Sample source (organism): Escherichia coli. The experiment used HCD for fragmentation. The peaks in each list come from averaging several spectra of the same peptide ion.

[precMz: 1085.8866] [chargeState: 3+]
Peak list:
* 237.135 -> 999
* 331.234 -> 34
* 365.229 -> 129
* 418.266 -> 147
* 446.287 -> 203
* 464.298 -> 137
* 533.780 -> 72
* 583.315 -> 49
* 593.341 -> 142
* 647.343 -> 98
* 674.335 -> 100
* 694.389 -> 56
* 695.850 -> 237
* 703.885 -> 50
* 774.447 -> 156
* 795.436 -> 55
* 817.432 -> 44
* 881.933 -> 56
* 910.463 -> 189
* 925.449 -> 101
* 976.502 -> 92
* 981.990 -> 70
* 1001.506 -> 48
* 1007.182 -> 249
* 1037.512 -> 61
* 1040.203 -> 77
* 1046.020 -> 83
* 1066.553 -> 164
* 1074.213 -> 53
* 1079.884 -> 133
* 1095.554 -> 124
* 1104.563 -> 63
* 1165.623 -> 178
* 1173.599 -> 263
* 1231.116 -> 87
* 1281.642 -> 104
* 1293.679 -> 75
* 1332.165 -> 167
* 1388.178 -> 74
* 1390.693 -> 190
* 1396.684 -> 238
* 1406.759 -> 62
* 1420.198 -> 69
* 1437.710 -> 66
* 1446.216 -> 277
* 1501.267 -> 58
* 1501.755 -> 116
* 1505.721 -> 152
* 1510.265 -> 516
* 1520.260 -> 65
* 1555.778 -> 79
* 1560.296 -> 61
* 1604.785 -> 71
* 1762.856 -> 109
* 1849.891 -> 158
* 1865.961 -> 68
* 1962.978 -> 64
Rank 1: HVKVETTDGVVQLSGTVDSQAQSDRAESIAK
How sure: 0.99
Elemental formula: C135H227N41O52
Order not fixed by the main ion series: G9-V10, G15-T16, S19-A21, S23-D24, R25-E27, I29-K31
Interpreted peaks: b_2+ 237.135, y_3+ 331.234, b_3+ 365.229, y_4+ 418.266, b_4-H2O+ 446.287, b_4+ 464.298, b_10++ 533.780, b_11++ 583.315, b_5+ 593.341, b_12++ 647.343, b_6+ 694.389, y_13++ 695.850, b_13++ 703.885, y_7+ 774.447, b_7+ 795.436, b_16-H2O++ 817.432, y_17++ 881.933, b_8+ 910.463, y_18++ 925.449, y_9+ 976.502, y_19++ 981.990, y_29+++ 1007.182, y_20-NH3++ 1037.512, y_30+++ 1040.203, y_20++ 1046.020, b_10+ 1066.553, parent-H2O+++ 1079.884, y_21++ 1095.554, y_10+ 1104.563, b_11+ 1165.623, y_23++ 1173.599, y_24++ 1231.116, y_25++ 1281.642, b_12+ 1293.679, y_26++ 1332.165, y_27-NH3++ 1388.178, y_13+ 1390.693, y_27++ 1396.684, b_13+ 1406.759, y_28-NH3++ 1437.710, y_28++ 1446.216, y_29-H2O++ 1501.267, y_29-NH3++ 1501.755, y_14+ 1505.721, y_29++ 1510.265, y_15+ 1604.785, y_17+ 1762.856, y_18+ 1849.891, b_18+ 1865.961, y_19+ 1962.978